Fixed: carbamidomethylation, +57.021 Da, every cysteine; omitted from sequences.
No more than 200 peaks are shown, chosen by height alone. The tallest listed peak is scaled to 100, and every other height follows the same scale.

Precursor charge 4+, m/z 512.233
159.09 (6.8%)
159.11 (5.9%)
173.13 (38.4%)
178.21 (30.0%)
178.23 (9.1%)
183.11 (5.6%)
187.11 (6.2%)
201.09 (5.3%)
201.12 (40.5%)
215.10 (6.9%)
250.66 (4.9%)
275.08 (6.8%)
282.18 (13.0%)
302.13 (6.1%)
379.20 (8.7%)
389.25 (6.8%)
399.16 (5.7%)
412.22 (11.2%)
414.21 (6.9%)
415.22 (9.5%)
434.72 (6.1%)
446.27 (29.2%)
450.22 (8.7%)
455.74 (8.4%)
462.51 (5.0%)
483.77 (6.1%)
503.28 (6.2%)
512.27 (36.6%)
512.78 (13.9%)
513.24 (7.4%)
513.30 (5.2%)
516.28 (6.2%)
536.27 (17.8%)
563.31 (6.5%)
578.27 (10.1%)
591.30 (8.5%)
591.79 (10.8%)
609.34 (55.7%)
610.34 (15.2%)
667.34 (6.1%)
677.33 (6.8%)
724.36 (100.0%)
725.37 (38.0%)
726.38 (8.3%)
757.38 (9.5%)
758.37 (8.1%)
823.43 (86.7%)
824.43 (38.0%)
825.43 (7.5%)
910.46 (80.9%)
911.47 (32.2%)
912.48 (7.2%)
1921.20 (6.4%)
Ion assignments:
| m/z | ion |
|---|---|
| 450.22 | y4 |
| 563.31 | y5 +I |
| 757.38 | y7 +GH |
| 379.20 | y7^2 |
| 536.27 | y9^2 +WQ |
| 275.08 | b2 +NC |
| 434.72 | y8-17^2 |
| 591.79 | y10-17^2 |
| 159.09 | immonium W |
Interpretation: NCNSEK(+114.04)QWQGHISSEK - highly likely
Calculated monoisotopic mass: 2044.9021 Da
Bonds covered: 5 of 15
Source protein: Zinc finger CCCH domain-containing protein 7A (ZC3H7A, Q8IWR0)
Residues: 865-880
Organism: Homo sapiens
Residues the ladder does not order: N1-C2, N3-Q7, W8-Q9, G10-H11, S13-K16

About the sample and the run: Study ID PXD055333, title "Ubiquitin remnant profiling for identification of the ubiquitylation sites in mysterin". The sample was prepared from Homo sapiens. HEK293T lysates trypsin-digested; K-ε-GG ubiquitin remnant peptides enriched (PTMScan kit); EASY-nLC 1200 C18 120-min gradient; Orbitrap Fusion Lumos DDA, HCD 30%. Sample details: strain: HEK293T; material: cells; genotype: mysterin wild type overexpression; extract: K-ε-GG ubiquitin remnant peptide enrichment. Enzyme used for proteolysis: trypsin. These are HCD spectra acquired on Orbitrap Fusion Lumos.